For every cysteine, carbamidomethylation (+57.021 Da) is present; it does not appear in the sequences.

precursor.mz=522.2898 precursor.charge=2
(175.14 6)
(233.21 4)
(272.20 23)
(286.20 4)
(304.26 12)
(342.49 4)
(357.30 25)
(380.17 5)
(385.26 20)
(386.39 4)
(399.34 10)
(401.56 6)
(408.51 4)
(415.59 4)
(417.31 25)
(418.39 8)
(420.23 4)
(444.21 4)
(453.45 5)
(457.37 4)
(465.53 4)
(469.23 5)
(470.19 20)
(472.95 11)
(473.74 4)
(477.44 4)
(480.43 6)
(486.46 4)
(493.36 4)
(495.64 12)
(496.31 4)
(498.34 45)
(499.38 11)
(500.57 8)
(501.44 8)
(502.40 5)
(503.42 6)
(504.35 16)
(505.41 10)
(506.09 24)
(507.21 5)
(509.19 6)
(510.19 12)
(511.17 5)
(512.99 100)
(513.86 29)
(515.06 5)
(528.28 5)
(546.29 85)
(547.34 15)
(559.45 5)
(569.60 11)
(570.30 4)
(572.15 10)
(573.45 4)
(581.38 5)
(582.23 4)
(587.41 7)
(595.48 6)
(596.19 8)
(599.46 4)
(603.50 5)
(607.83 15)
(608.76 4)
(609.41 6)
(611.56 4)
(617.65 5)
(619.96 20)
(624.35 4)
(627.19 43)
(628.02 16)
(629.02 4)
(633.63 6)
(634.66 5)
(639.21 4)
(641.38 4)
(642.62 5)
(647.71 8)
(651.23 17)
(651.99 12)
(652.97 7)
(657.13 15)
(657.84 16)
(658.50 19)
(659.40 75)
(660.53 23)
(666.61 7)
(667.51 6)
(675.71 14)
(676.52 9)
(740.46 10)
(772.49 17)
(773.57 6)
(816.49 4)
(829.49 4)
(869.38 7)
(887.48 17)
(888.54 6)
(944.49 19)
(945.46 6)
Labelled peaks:
175.14: y1
272.20: b3
286.20: y2-H2O
304.26: y2
385.26: b4
386.39: b4 isotope
399.34: y3-H2O
417.31: y3
418.39: y3 isotope
472.95: y8 2+
498.34: b5
499.38: b5 isotope
512.99: parent-H2O 2+
528.28: y4-H2O
546.29: y4
547.34: y4 isotope
609.41: b6-H2O
627.19: b6
628.02: b6 isotope
641.38: y5-H2O
659.40: y5
660.53: y5 isotope
740.46: b7
772.49: y6
773.57: y6 isotope
887.48: y7
888.54: y7 isotope
944.49: y8
945.46: y8 isotope
Proposed peptide: VGDLLEIQ(deam)R [99%]
Modifications: deamidation on Q8
Intensity explained: 53%
Cleavages seen: 8 of 8
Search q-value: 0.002
Neutral mass: 1042.565 Da
Order taken from the database: none

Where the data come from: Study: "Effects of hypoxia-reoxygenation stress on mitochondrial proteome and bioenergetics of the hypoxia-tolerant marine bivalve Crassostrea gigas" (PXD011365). organism=Magallana gigas. Protease used: trypsin. Fragment tolerance: 0.5 m/z.